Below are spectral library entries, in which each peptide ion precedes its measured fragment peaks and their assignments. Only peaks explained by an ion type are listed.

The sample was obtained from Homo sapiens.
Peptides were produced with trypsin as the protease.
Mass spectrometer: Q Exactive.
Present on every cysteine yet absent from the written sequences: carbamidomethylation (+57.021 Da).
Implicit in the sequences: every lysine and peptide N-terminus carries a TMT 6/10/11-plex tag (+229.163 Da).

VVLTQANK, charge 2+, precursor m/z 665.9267
1. 101.071   13 <imm. Q>
2. 185.165   18 <int(VL-CO)>
3. 213.160   23 <int(VL)>
4. 230.114   35 <int(TQ)>
5. 230.170   999 <tag ion>
6. 301.151   15 <int(TQA)>
7. 301.244   306 <a1>
8. 329.239   429 <b1>
9. 376.276   98 <y1>
10. 400.312   59 <a2>
11. 428.307   292 <b2>
12. 473.292   18 <y2-NH3>
13. 490.318   80 <y2>
14. 513.396   30 <a3>
15. 541.391   129 <b3>
16. 561.355   88 <y3>
17. 614.442   16 <a4>
18. 624.428   34 <b4-H2O>
19. 642.438   64 <b4>
20. 672.388   28 <y4-NH3>
21. 689.414   43 <y4>
22. 742.501   16 <a5>
23. 752.486   20 <b5-H2O>
24. 770.497   40 <b5>
25. 790.461   59 <y5>
26. 841.532   19 <b6>
27. 903.546   33 <y6>
28. 1002.614   24 <y7>
ID confidence: 99%

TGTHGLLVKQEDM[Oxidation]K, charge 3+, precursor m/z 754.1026
1. 230.170   999 <tag ion>
2. 303.223   62 <a1>
3. 331.218   81 <b1>
4. 342.188   85 <b5++>
5. 376.276   248 <y1>
6. 388.239   53 <b2>
7. 398.730   38 <b6++>
8. 459.314   345 <y2-CH4SO>
9. 461.292   52 <a3>
10. 489.287   64 <b3>
11. 574.341   52 <y3-CH4SO>
12. 598.353   69 <a4>
13. 626.347   68 <b4>
14. 683.370   93 <b5>
15. 703.385   41 <y4-CH4SO>
16. 732.772   80 <prec-CH4SO+++>
17. 747.468   39 <b10++>
18. 768.457   35 <a6>
19. 796.454   99 <b6>
20. 831.446   75 <y5-CH4SO>
21. 909.537   100 <b7>
22. 1008.604   57 <b8>
23. 1365.865   69 <b9>
24. 1737.995   91 <b12>
ID confidence: 99%

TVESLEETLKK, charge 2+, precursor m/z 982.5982
1. 230.170   999 <tag ion>
2. 303.224   163 <a1>
3. 331.218   379 <b1>
4. 376.274   260 <y1>
5. 402.296   40 <a2>
6. 412.278   48 <b2-H2O>
7. 430.286   215 <b2>
8. 559.328   355 <b3>
9. 646.366   171 <b4>
10. 733.536   213 <y2>
11. 759.450   71 <b5>
12. 794.968   48 <b10++>
13. 817.486   44 <y10++>
14. 888.498   78 <b6>
15. 947.671   139 <y4>
16. 973.597   197 <prec-H2O++>
17. 1017.518   107 <b7>
18. 1076.715   77 <y5>
19. 1205.763   123 <y6>
20. 1318.837   54 <y7>
21. 1405.863   180 <y8>
22. 1534.915   66 <y9>
ID confidence: 99%

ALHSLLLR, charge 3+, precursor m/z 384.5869
1. 110.072   999 <imm. H>
2. 112.087   22 <imm. R-NH3>
3. 158.092   51 <y1-NH3>
4. 173.128   91 <int(SL-CO)>
5. 175.119   215 <y1>
6. 199.180   65 <int(LL-CO)>
7. 201.124   67 <int(SL)>
8. 227.175   46 <int(LL)>
9. 230.170   92 <tag ion>
10. 271.176   86 <y2-NH3>
11. 273.212   106 <a1>
12. 288.203   54 <y2>
13. 301.207   419 <b1>
14. 314.206   34 <int(SLL)>
15. 369.734   11 <y6++>
16. 386.296   121 <a2>
17. 401.287   102 <y3>
18. 414.292   406 <b2>
19. 514.371   74 <y4>
20. 523.355   110 <a3>
21. 551.350   111 <b3>
22. 583.390   12 <y5-H2O>
23. 601.403   140 <y5>
24. 610.387   28 <a4>
25. 620.371   57 <b4-H2O>
26. 638.382   73 <b4>
27. 720.452   29 <y6-H2O>
28. 733.453   19 <b5-H2O>
ID confidence: 99%

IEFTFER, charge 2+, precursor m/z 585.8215
1. 102.055   116 <imm. E>
2. 112.087   164 <imm. R-NH3>
3. 120.081   784 <imm. F>
4. 158.092   157 <y1-NH3>
5. 175.119   999 <y1>
6. 221.128   71 <int(FT-CO)>
7. 230.170   749 <tag ion>
8. 231.113   30 <int(FT-H2O)>
9. 249.124   185 <int(FT)>
10. 259.108   28 <int(EF-H2O)>
11. 277.119   113 <int(EF)>
12. 287.135   115 <y2-NH3>
13. 304.162   45 <y2>
14. 315.258   238 <a1>
15. 343.255   214 <b1>
16. 434.203   88 <y3-NH3>
17. 444.303   69 <a2>
18. 451.227   29 <y3>
19. 472.297   336 <b2>
20. 552.280   49 <y4>
21. 591.367   41 <a3>
22. 619.366   328 <b3>
23. 692.416   120 <a4>
24. 699.349   235 <y5>
25. 702.398   152 <b4-H2O>
26. 720.412   440 <b4>
27. 828.389   130 <y6>
28. 839.489   106 <a5>
29. 867.480   93 <b5>
ID confidence: 99%